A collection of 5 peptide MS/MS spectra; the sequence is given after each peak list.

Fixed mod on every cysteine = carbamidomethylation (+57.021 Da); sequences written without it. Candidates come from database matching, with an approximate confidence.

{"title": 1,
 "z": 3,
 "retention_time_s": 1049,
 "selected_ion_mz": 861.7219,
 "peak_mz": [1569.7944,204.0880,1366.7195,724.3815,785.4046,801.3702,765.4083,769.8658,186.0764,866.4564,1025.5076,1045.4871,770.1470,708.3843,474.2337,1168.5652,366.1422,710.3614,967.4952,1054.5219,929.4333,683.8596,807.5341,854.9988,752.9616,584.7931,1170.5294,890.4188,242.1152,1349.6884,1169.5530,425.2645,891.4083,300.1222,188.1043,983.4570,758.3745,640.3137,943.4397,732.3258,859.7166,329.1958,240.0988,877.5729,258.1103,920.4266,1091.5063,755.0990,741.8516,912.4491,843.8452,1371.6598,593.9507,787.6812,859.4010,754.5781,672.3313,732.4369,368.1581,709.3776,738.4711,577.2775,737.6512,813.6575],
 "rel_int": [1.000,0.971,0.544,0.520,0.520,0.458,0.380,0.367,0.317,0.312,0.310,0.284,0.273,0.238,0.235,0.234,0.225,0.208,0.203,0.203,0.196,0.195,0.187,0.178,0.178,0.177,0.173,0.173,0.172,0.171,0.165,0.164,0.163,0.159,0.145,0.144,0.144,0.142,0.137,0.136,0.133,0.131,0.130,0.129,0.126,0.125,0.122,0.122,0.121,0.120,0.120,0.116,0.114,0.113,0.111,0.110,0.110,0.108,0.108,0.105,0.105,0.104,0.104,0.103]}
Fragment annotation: 186.0764 is HexNAc-H2O oxonium | 204.0880 is HexNAc oxonium | 366.1422 is HexHexNAc oxonium | 425.2645 is y3 | 584.7931 is y11^2 | 683.8596 is Y0^2 | 708.3843 is y6 | 765.4083 is y7 | 785.4046 is Y1^2 | 866.4564 is y8 | 967.4952 is y9 | 1054.5219 is y10 | 1168.5652 is y11 | 1366.7195 is Y0 | 1569.7944 is Y1
Proposed peptides:
1. VVNSTTGPGEHLR with an N-glycan of about 1216 Da, composition not settled - very likely
Neutral mass: 2582.144 Da

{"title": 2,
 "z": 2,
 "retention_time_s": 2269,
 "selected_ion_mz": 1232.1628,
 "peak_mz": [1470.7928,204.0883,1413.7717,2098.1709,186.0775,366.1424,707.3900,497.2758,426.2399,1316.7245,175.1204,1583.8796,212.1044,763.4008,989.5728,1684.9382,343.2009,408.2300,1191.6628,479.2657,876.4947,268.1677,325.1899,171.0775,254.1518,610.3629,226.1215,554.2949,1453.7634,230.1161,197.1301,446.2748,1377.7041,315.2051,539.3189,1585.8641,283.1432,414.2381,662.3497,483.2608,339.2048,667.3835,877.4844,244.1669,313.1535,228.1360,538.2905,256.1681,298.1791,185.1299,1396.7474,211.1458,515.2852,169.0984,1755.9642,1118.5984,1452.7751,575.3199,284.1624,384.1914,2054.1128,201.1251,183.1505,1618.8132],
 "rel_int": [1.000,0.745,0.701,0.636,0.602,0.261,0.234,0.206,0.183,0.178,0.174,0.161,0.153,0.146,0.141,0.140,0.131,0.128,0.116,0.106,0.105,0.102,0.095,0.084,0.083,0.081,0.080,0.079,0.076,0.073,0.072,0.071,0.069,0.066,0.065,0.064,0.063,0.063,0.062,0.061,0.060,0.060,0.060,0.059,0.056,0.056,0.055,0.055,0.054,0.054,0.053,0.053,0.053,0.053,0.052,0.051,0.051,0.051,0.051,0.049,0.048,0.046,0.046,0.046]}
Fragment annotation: 175.1204 is y1 | 185.1299 is AL internal | 186.0775 is HexNAc-H2O oxonium | 201.1251 is VT internal | 204.0883 is HexNAc oxonium | 212.1044 is b3-H2O | 230.1161 is b3 | 256.1681 is ALA internal | 268.1677 is IGP internal | 315.2051 is a4 | 325.1899 is b4-H2O | 343.2009 is b4 | 366.1424 is HexHexNAc oxonium | 414.2381 is b5 | 446.2748 is y4 | 497.2758 is b6-H2O | 515.2852 is b6 | 538.2905 is PPTEL internal | 575.3199 is y5 | 610.3629 is b7-H2O | 662.3497 is y6 | 667.3835 is b8-H2O | 707.3900 is y13^2 | 763.4008 is y7 | 876.4947 is y8 | 989.5728 is y9 | 1316.7245 is y12 | 1396.7474 is y13-NH3 | 1413.7717 is y13 | 1452.7751 is y14-H2O | 1453.7634 is y14-NH3 | 1470.7928 is y14 | 1583.8796 is y15 | 1684.9382 is y16 | 1755.9642 is y17 | 2098.1709 is Y0
Proposed peptides:
1. ASALATIGPPTELITSEVTAR with O-linked sugar of composition HexNAc1Hex1 (+365.132 Da); the site is not settled - very likely
Neutral mass: 2462.311 Da

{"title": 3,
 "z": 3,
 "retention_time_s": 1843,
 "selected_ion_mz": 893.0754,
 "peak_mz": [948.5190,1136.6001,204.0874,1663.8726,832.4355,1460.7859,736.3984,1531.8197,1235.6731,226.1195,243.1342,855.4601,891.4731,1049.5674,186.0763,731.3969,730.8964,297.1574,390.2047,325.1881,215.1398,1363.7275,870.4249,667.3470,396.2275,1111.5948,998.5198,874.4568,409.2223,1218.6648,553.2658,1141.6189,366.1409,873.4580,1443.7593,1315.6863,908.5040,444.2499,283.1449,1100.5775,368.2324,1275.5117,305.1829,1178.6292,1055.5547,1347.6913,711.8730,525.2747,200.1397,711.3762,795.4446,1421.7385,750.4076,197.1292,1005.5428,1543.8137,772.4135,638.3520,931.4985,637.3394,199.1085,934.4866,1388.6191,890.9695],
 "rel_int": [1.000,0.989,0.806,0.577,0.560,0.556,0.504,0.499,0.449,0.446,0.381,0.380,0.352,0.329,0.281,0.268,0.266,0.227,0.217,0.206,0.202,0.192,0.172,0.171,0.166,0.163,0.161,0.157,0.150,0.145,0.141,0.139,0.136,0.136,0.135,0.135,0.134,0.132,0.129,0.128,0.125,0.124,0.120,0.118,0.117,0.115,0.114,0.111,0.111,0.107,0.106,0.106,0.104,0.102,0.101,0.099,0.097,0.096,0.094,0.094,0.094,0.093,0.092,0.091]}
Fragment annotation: 186.0763 is HexNAc-H2O oxonium | 200.1397 is y2-H2O | 204.0874 is HexNAc oxonium | 215.1398 is a2 | 243.1342 is b2 | 305.1829 is y3 | 366.1409 is HexHexNAc oxonium | 390.2047 is b3 | 525.2747 is a4 | 553.2658 is b4 | 667.3470 is y6 | 730.8964 is Y0^2 | 731.3969 is Y0^2 M+1 | 795.4446 is y7 | 832.4355 is Y1^2 | 891.4731 is b7-NH3 | 908.5040 is b7 | 1055.5547 is b8 | 1218.6648 is y10 | 1347.6913 is y11 | 1460.7859 is Y0 | 1663.8726 is Y1
Proposed peptides:
1. IEFYLKN[+1216.4229]FTSAK - very likely
Modified residues: an N-glycan of composition HexNAc2Hex5 on N7
Share of listed intensity explained: 40%
Neutral mass: 2676.204 Da
Stretches of unproven order: S10-K12

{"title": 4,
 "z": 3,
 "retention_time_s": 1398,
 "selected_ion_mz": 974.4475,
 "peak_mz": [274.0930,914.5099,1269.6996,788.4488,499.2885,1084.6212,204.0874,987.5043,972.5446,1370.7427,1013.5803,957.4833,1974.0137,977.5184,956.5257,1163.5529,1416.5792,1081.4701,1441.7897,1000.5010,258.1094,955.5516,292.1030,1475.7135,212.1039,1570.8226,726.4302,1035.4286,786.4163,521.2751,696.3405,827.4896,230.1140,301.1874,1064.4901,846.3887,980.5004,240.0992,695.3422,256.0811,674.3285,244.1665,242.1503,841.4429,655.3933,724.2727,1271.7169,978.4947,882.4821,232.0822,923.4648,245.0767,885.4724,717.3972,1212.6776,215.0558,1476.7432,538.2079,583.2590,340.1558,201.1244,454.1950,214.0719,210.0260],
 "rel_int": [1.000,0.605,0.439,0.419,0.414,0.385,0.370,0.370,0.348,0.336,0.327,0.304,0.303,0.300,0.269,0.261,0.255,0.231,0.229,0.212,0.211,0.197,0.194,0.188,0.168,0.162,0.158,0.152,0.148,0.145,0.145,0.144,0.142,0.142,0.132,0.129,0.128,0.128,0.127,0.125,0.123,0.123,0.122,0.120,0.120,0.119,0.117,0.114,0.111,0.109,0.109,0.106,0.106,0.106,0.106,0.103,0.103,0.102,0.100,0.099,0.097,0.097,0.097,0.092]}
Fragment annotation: 204.0874 is HexNAc oxonium | 212.1039 is TQ-H2O internal | 230.1140 is TQ internal | 258.1094 is b3-H2O | 274.0930 is NeuAc-H2O oxonium | 292.1030 is NeuAc oxonium | 499.2885 is y5 | 655.3933 is y6 | 726.4302 is y7 | 827.4896 is y8 | 841.4429 is y17-NH3^2 | 914.5099 is y9 | 987.5043 is Y0^2 | 1013.5803 is y10 | 1084.6212 is y11 | 1212.6776 is y12 | 1269.6996 is y13 | 1370.7427 is y14 | 1441.7897 is y15 | 1475.7135 is b15 | 1570.8226 is y16 | 1974.0137 is Y0
Proposed peptides:
1. SSTQEATGQAVSTARPPTGK with O-linked sugar of composition HexNAc1Hex1NeuAc2 (+947.323 Da); the site is not settled - very likely
Neutral mass: 2920.321 Da

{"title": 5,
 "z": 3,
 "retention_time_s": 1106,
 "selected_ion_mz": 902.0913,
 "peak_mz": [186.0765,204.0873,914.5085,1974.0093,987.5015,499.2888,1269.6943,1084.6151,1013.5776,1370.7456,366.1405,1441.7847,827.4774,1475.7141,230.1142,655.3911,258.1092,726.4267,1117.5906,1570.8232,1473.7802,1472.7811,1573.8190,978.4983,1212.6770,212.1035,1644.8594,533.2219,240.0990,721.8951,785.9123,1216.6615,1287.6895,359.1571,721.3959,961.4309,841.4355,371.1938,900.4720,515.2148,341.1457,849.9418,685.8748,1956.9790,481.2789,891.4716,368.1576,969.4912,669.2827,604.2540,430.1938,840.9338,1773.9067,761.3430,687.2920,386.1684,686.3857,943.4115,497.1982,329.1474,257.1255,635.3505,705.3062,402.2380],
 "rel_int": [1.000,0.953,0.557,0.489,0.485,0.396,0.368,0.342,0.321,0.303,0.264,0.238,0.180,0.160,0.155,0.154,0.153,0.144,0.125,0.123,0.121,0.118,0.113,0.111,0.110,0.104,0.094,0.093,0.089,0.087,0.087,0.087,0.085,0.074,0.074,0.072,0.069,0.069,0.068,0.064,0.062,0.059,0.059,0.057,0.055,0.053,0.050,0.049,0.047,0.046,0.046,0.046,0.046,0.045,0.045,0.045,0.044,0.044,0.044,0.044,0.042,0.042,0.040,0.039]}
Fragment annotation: 186.0765 is HexNAc-H2O oxonium | 204.0873 is HexNAc oxonium | 212.1035 is TQ-H2O internal | 230.1142 is TQ internal | 257.1255 is GQA internal | 258.1092 is b3-H2O | 329.1474 is QEA internal | 341.1457 is TQE-H2O internal | 359.1571 is TQE internal | 366.1405 is HexHexNAc oxonium | 386.1684 is b4-H2O | 402.2380 is y4 | 430.1938 is TQEA internal | 481.2789 is y5-H2O | 499.2888 is y5 | 515.2148 is b5-H2O | 533.2219 is b5 | 604.2540 is b6 | 635.3505 is y13^2 | 655.3911 is y6 | 685.8748 is y14^2 | 687.2920 is b7-H2O | 705.3062 is b7 | 721.3959 is y15^2 | 721.8951 is y15^2 M+1 | 726.4267 is y7 | 785.9123 is y16^2 | 827.4774 is y8 | 840.9338 is y17-H2O^2 | 841.4355 is y17-NH3^2 | 849.9418 is y17^2 | 891.4716 is y18-H2O^2 | 900.4720 is y18^2 | 914.5085 is y9 | 943.4115 is b10-H2O | 961.4309 is b10 | 987.5015 is Y0^2 | 1013.5776 is y10 | 1084.6151 is y11 | 1212.6770 is y12 | 1269.6943 is y13 | 1370.7456 is y14 | 1441.7847 is y15 | 1475.7141 is b15 | 1570.8232 is y16 | 1974.0093 is Y0
Proposed peptides:
1. SSTQEATGQAVSTARPPTGK + O-linked sugar of composition HexNAc2Hex2 (+730.264 Da) (site open) - very likely
Neutral mass: 2703.252 Da

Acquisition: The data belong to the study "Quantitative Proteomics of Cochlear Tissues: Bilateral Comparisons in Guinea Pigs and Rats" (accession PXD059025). The study's record names Rattus norvegicus and Cavia porcellus. Proteolysis: trypsin. Instrument: Q Exactive; fragmentation: HCD.